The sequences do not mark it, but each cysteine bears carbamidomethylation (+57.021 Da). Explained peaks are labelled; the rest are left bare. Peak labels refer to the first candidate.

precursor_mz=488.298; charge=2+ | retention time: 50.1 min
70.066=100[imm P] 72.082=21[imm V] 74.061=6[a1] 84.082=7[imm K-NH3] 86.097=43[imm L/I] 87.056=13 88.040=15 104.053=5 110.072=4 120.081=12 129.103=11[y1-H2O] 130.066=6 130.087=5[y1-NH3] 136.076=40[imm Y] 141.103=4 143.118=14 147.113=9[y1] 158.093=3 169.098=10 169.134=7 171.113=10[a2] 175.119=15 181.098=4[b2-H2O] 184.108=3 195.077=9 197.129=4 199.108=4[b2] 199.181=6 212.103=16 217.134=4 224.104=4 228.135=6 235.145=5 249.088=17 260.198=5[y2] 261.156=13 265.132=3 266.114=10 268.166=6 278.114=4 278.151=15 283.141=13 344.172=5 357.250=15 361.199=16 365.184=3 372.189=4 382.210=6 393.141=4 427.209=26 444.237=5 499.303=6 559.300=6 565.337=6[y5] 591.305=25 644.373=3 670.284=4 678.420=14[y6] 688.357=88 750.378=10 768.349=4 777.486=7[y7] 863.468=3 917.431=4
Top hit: TPVLAAYLK (confidence 0.99)
Formula: C47H78N10O12
Calculated mass: 974.5801 Da
Bonds covered: 5 of 8
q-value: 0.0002
Measured neutral mass: 974.581 Da
Residues whose order the peaks leave open: T1-P2, A5-Y7

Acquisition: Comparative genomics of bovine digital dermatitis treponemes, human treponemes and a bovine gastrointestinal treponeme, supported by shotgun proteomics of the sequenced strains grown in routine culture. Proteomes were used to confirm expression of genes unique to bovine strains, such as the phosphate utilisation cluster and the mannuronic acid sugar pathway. Sample details: organism: Treponema phagedenis; material: cell pellet. Digestion: trypsin. Mass spectrometer: Q Exactive.